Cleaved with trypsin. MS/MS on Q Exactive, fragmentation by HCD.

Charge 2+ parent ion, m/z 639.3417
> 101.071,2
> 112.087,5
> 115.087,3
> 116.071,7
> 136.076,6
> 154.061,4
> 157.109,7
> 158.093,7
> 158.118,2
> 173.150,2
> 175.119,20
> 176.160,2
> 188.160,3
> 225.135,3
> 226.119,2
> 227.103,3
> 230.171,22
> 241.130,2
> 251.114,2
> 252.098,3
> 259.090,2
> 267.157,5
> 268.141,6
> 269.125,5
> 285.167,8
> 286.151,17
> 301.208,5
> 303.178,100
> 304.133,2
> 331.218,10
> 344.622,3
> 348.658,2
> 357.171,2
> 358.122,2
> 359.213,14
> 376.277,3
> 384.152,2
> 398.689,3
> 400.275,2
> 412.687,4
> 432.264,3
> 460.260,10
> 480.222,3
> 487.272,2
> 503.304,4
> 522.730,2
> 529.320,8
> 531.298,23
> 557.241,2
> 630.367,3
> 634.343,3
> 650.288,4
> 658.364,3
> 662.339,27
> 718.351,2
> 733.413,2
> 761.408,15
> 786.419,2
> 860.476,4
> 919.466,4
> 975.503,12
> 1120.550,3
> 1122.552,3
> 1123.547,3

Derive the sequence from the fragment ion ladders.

The precursor's neutral mass is 1276.669 Da, given m/z 639.3417 and charge 2+.

y-ion ladder, read starting at the C-terminus, from H2O plus a proton (19.018):
y1 175.119: +156.101 = R
y2 303.178: +128.059 = Q
y(n) 919.466: +616.288 = an unassigned stretch
What is left from the last y ion to MH+: 358.21 = E with the terminal +229.16

b ladder as read from the N-terminus, with a proton (1.007) as the base:
b1 359.213: +358.206 = E with the terminal +229.16
b2 460.260: +101.047 = T
b3 531.298: +71.038 = A
b4 662.339: +131.041 = M
b5 761.408: +99.069 = V
b6 860.476: +99.068 = V
b7 975.503: +115.027 = D
From the last b ion up to MH+ less water: 284.16 = maybe Q + R; order not shown

We match the spectrum to [TMT6plex]-ETAMVVDQR, calculated mass 1276.665 Da.

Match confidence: 99%
Identified fragments: y(1) = 175.119, y(2) = 303.178, y(8) = 919.466, b(1) = 359.213, b(2) = 460.260, b(3) = 531.298, b(4) = 662.339, b(5) = 761.408, b(6) = 860.476, b(7) = 975.503, y(1)-H2O = 157.109, y(1)-NH3 = 158.093, y(2)-H2O = 285.167, y(2)-NH3 = 286.151, a(1) = 331.218, a(2) = 432.264, a(3) = 503.304, a(4) = 634.343, a(5) = 733.413, internal TAM = 304.133, Q immonium = 101.071, R-NH3 immonium = 112.087, tag ion = 230.171